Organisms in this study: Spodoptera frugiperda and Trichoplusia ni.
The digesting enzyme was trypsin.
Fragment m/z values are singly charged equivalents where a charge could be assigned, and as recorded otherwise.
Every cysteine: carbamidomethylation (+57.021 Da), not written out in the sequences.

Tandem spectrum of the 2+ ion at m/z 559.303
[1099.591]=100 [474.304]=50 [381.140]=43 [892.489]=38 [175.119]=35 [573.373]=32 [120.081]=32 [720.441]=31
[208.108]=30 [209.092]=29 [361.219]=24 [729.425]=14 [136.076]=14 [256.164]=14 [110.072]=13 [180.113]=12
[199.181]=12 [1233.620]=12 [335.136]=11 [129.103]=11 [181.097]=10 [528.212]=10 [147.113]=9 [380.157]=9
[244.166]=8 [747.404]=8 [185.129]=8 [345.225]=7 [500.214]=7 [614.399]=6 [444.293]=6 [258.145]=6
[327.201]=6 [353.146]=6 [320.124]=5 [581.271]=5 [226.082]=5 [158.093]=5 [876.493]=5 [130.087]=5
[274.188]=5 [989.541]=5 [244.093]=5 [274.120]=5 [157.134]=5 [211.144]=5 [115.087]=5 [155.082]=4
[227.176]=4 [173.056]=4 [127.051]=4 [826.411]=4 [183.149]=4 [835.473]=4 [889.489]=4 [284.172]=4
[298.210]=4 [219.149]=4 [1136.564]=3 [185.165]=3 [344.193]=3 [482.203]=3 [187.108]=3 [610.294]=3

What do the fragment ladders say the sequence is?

A neutral mass of 1116.591 Da follows from the precursor at m/z 559.303 with charge 2+.

y ladder, starting at 19.018 for water plus a proton, read from the C-terminus:
y1 175.119: +156.101 = R
y2 274.188: +99.069 = V
y3 361.219: +87.031 = S
y4 474.304: +113.085 = L/I
y5 573.373: +99.069 = V
y6 720.441: +147.068 = F
y7 835.473: +115.032 = D
y8 892.489: +57.016 = G
y9 989.541: +97.052 = P
From the final y ion to the full peptide (MH+): 128.06 = Q

With a calculated mass of 1116.593 Da, QPGDFVLSVR is the matched peptide. The mass differences alone cannot distinguish L from I.

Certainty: 99%
Ion assignments: y4 (474.30); b4-NH3 (381.14); y8 (892.49); y1 (175.12); y5 (573.37); Imm-F (120.08); y6 (720.44); b2-H2O (208.11); b2-NH3 (209.09); y3 (361.22); b5-NH3 (528.21); b4-H2O (380.16); internal-GDF (320.12); y1-NH3 (158.09); y2 (274.19); y9 (989.54); internal-PG (155.08); internal-GD (173.06); b8-H2O (826.41); y7 (835.47); y3-NH3 (344.19); internal-SV (187.11)